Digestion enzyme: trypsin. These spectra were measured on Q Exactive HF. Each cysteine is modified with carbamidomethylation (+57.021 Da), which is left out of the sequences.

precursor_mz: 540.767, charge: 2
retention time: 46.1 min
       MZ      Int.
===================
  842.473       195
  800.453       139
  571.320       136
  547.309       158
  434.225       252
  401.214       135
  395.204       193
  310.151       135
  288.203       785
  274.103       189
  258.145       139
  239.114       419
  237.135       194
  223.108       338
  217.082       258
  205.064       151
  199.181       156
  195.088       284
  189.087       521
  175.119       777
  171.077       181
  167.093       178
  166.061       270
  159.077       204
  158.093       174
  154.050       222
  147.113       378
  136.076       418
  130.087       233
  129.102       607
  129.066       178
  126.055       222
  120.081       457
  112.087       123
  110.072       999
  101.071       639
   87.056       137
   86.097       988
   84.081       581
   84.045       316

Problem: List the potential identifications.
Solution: {"SEGM[+15.9949]ILSAEK": 0.99}

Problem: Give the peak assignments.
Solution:
| m/z | ion |
|---|---|
| 86.097 | immonium L/I |
| 129.102 | y1-18 |
| 84.081 | immonium K-17 |
| 189.087 | a2 |
| 147.113 | y1 |
| 84.045 | immonium E-18 |
| 217.082 | b2 |
| 434.225 | y4 |
| 130.087 | y1-17 |
| 274.103 | b3 |
| 547.309 | y5 |
| 258.145 | y2-18 |
| 800.453 | y8-64 |

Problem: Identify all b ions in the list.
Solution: b2 and b3.

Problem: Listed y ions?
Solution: y1, y4 and y5.

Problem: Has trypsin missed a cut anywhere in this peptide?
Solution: There are none.

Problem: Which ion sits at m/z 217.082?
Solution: The ion observed at m/z 217.082 is b2. It represents the first 2 residues (SE), charge 1+.